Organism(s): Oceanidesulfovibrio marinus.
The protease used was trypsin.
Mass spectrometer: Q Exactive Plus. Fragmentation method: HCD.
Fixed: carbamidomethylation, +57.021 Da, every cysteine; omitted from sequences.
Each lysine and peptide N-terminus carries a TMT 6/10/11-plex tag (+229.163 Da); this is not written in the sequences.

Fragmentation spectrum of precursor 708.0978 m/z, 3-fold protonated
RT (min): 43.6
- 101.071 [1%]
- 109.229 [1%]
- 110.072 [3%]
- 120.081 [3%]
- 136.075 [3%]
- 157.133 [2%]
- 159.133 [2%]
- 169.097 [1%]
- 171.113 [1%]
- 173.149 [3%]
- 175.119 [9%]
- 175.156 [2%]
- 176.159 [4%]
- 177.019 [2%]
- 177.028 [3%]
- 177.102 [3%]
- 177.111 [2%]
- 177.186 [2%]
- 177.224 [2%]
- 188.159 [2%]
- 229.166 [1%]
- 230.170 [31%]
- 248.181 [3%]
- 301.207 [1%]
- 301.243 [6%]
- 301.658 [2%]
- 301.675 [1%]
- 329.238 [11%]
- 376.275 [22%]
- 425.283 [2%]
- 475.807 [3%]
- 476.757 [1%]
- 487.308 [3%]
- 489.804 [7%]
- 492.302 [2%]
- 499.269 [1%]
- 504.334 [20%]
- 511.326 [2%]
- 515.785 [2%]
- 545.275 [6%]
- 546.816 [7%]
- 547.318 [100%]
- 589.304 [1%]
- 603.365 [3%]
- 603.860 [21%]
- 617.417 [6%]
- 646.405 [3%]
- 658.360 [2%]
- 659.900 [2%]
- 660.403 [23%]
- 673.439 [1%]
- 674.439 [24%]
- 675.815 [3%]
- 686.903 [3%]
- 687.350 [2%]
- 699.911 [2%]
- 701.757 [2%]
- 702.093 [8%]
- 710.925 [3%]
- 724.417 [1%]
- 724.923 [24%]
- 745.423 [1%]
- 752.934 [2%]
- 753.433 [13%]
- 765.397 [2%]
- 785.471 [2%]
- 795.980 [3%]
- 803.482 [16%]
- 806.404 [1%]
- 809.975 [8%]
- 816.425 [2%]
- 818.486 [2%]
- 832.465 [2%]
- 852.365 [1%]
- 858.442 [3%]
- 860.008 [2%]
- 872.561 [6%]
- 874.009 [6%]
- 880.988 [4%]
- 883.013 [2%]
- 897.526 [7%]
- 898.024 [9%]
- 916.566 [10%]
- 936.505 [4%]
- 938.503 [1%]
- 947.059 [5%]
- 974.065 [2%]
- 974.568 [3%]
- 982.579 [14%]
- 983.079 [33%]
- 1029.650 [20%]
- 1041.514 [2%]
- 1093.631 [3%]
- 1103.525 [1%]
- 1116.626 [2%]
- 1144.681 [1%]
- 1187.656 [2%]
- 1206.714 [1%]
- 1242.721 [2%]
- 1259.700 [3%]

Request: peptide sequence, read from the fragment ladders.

From precursor m/z 708.0978 and charge 3+, the neutral mass comes to 2121.272 Da.

y ions in order from the C-terminus, measured from water plus a proton (19.018):
y1 376.275: +357.257 = K(+229.16)
y2 504.334: +128.059 = Q
y3 617.417: +113.083 = L/I
y4 674.439: +57.022 = G
y5 803.482: +129.043 = E
y6 916.566: +113.084 = L/I
y7 1029.650: +113.084 = L/I
y8 1144.681: +115.031 = D
Delta (MH+ - last y): 977.60 = a gap of unknown composition

b ions read from the N-terminal end; the starting point is a proton (1.007):
b1 329.238: +328.231 = V with the terminal +229.16
b2 492.302: +163.064 = Y
b(n) 1093.631: +601.329 = a gap of unknown composition
b(n) 1206.714: +113.083 = L/I

Across the two ladders, b 492.302 to the complement of y 1144.681: 486.30 = tentatively E + K(+229.16), order unknown

Combined: VY{486.30}DLLEGLQK. These steps give only the mass of each gap. Read L as L or I.

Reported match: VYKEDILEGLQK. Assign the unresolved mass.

486.30: K[+229.1629]E, 486.300 by calculation
Total: 2121.265 Da calculated, 2121.272 Da from the precursor.

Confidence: 99%
Peak annotations: {"547.32": "b_5(2+)", "230.17": "tag ion", "724.92": "b_8(2+)", "674.44": "y_4", "660.40": "b_7(2+)", "376.28": "y_1", "603.86": "b_6(2+)", "504.33": "y_2", "1029.65": "y_7", "803.48": "y_5", "753.43": "b_9(2+)", "329.24": "b_1", "916.57": "y_6", "898.02": "y_11(2+) isotope", "702.09": "parent-18(3+)", "809.98": "b_10(2+)", "897.53": "y_11(2+)", "489.80": "b_4(2+)", "301.24": "a_1", "617.42": "y_3", "874.01": "b_11(2+)", "136.08": "imm(Y)", "487.31": "y_2-17", "1093.63": "b_5", "492.30": "b_2", "785.47": "y_5-18", "425.28": "b_3(2+)", "765.40": "internal-YKED", "1144.68": "y_8", "1206.71": "b_6", "101.07": "imm(Q)", "171.11": "internal-GL"}
Probable co-eluting peptide: AEDGTILTLVR/2 at m/z 708.92, with y_1 175.12, b_3 545.28, b_6 816.43, y_8 872.56, y_10 1116.63, b_10 1242.72